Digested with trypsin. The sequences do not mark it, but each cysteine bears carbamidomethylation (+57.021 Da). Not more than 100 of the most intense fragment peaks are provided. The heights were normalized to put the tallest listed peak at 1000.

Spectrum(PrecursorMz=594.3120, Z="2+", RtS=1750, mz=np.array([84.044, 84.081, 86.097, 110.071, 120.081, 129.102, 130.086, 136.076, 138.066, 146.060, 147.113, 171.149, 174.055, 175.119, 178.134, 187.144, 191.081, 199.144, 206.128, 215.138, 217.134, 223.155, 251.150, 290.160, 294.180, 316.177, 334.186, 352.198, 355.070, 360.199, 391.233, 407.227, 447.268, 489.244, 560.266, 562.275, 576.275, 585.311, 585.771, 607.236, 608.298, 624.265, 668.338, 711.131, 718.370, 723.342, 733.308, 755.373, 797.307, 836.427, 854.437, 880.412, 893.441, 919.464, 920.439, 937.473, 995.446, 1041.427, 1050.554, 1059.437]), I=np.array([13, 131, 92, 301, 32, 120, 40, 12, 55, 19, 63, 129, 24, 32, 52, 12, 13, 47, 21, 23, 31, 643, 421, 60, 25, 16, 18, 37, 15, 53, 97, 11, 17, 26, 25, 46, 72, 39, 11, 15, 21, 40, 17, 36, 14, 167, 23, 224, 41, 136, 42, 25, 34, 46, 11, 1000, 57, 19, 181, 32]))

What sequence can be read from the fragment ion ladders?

At charge 2+, a precursor m/z of 594.3120 gives a neutral mass of 1186.609 Da.

Start at 19.018 (water plus a proton) and follow the y series from the C-terminus:
y1 175.119: +156.101 = R
y3 360.199: +185.080 = a gap consistent with A + N, or G + Q
y4 489.244: +129.045 = E
y5 576.275: +87.031 = S
y6 723.342: +147.067 = F
y7 836.427: +113.085 = L/I
y8 937.473: +101.046 = T
y9 1050.554: +113.081 = L/I
Subtracting the last y ion from MH+: 137.06 = H

b series, N-terminal residue first, counted from a proton (1.007):
b2 251.150: +250.143 = a gap consistent with H + L/I
b3 352.198: +101.048 = T

These singly charged ions give only part of the sequence: HLTLFSE(185.080 Da)R. L is written for L/I.

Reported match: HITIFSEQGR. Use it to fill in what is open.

185.080: QG, 185.080 by calculation
Peptide mass: 1186.609 Da (calculated).

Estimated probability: 0.99
Fragment ions: y1+ 175.119, y3+ 360.199, y4+ 489.244, y5+ 576.275, y6+ 723.342, y7+ 836.427, y8+ 937.473, y9+ 1050.554, b2+ 251.150, b3+ 352.198, y8-H2O+ 919.464, y8-NH3+ 920.439, b3-H2O+ 334.186, b4-H2O+ 447.268, a2+ 223.155, p-H2O++ 585.311, int IT-CO 187.144, int IT 215.138, immonium E-H2O 84.044, immonium L/I 86.097, immonium H 110.071, immonium F 120.081